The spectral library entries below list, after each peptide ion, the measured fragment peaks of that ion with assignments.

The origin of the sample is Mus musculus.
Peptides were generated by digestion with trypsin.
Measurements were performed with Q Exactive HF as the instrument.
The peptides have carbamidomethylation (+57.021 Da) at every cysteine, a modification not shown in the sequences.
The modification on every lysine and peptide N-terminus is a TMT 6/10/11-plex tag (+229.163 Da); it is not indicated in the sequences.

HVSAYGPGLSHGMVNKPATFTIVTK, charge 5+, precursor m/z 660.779
110.072	24	Imm-H
120.081	21	Imm-F
136.076	28	Imm-Y
155.082	5	internal-GP
187.144	6	?
225.098	5	internal-SH
230.171	53	whole tag
268.163	15	b3-18^2
277.169	18	b3^2
303.682	8	b4-18^2
312.687	8	b4^2
339.234	6	a1
367.229	35	b1
376.276	41	y1
422.730	8	b6^2
466.298	18	b2
472.309	8	internal-NK
477.324	100	y2
499.768	10	b8^2
535.319	6	b3-18
553.331	16	b3
576.393	57	y3
606.356	5	b4-18
624.368	25	b4
625.849	5	?
654.357	8	?
689.477	13	y4
696.865	13	b12^2
698.716	12	b16^3
754.745	6	b18^3
759.439	15	a5
782.429	5	?
787.432	13	b5
790.523	5	y5
844.452	20	b6
865.466	5	?
998.526	6	b8
1111.612	6	b9
1180.633	9	b10-18
1198.644	9	b10
Reliability: 0.99

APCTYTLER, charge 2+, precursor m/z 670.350
102.056	5	Imm-E
110.072	10	?
112.087	5	Imm-R-17
115.087	6	?
116.071	6	?
136.076	14	Imm-Y
158.093	7	y1-17
173.150	7	?
175.119	39	y1
176.160	5	?
186.153	6	?
188.160	10	?
215.140	5	?
230.170	100	whole tag
248.181	5	?
258.091	12	?
268.130	5	?
273.213	36	a1
301.208	22	b1
341.128	5	internal-PCT-18
345.197	8	?
359.139	10	internal-PCT
376.276	9	?
486.282	14	?
518.284	6	?
558.292	6	b3
599.847	7	?
605.240	6	?
631.845	4	?
659.340	13	b4
782.405	6	y6
794.409	5	a5
822.402	7	b5
923.452	5	b6
942.435	5	y7
994.535	5	?
1039.489	22	y8
1181.565	7	?
1182.564	13	?
1185.572	9	?
Reliability: 0.99

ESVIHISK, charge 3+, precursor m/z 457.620
102.056	3	Imm-E
110.072	100	Imm-H
112.087	5	?
136.076	6	?
158.093	6	?
175.119	9	?
223.156	8	y2-18^2
230.170	42	whole tag
232.141	12	?
251.150	3	internal-IH
288.203	3	?
315.259	8	?
343.254	18	?
359.213	7	b1
376.276	22	y1
414.292	3	?
418.250	4	a2
428.234	3	b2-18
442.323	10	?
446.245	32	b2
463.308	48	y2
484.272	3	?
490.290	3	?
491.301	3	?
515.303	3	?
517.319	20	a3
527.303	6	b3-18
545.314	53	b3
555.309	4	?
555.407	7	?
573.337	3	?
576.393	24	y3
626.344	3	?
630.403	6	a4
658.398	38	b4
684.450	5	?
713.451	3	y4
757.458	7	?
758.455	8	?
760.468	4	?
Reliability: 0.99

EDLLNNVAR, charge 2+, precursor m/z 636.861
102.056	6	Imm-E
110.072	24	?
112.088	8	Imm-R-17
115.087	6	?
116.071	7	?
158.093	13	y1-17
159.092	9	?
173.150	7	?
175.119	51	y1
176.160	7	?
186.124	8	?
186.153	7	?
188.160	11	?
229.094	11	internal-NN
229.130	4	y2-17
230.170	100	whole tag
246.157	6	y2
248.181	14	?
331.218	9	a1
359.213	10	b1
376.276	21	?
442.242	8	y4-17
474.240	51	b2
495.288	15	?
559.331	7	a3
573.310	6	y5
587.325	38	b3
608.852	7	?
700.408	26	b4
799.478	25	y7
814.452	31	b5
900.496	7	a6
914.506	11	y8
928.496	21	b6
1097.569	3	?
1098.565	4	?
1114.587	19	?
1115.587	21	?
1117.599	11	?
1118.596	12	?
Reliability: 0.99

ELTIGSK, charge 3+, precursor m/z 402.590
116.071	3	?
117.066	7	internal-GS-28
145.061	4	internal-GS
152.107	3	?
157.126	2	?
160.061	10	?
173.149	3	?
175.119	2	?
175.156	2	?
176.160	5	?
186.153	2	?
187.144	3	?
188.159	5	?
214.275	3	?
230.170	56	whole tag
232.157	5	y2^2
251.663	8	y3-18^2
264.174	4	?
273.144	5	?
301.140	3	?
302.563	2	?
331.218	27	a1
331.255	3	?
343.279	3	?
359.213	100	b1
376.276	72	y1
444.302	23	a2
447.313	7	?
455.284	3	?
463.308	25	y2
472.297	79	b2
502.319	23	y3-18
504.335	28	?
520.330	78	y3
529.318	23	?
529.357	4	?
545.350	20	a3
555.335	50	b3-18
573.345	65	b3
633.414	5	y4
Reliability: 0.99

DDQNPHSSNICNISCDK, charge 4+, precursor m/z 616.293
105.066	9	?
110.072	14	Imm-H
116.017	9	?
133.043	33	Imm-C(cam)
200.140	6	?
207.124	16	internal-PH-28
230.170	48	whole tag
235.119	18	internal-PH
275.081	10	internal-CN
345.198	9	b1
376.276	72	y1
446.213	14	?
454.725	47	?
460.226	33	b2
468.723	30	b6^2
491.303	48	y2
498.241	9	?
503.233	11	b7-18^2
512.239	31	b7^2
523.227	6	internal-PHSSN
537.745	7	?
546.750	26	b8-18^2
555.755	11	b8^2
581.262	7	?
588.283	24	b3
589.773	8	?
590.268	12	?
595.262	7	?
598.779	22	?
603.772	42	b9-18^2
612.777	69	b9^2
651.335	40	y3
655.322	14	?
669.319	22	b10^2
674.332	16	a4
685.301	5	b4-17
702.327	100	b4
738.367	76	y4
799.380	9	b5
936.440	11	b6
Reliability: 0.99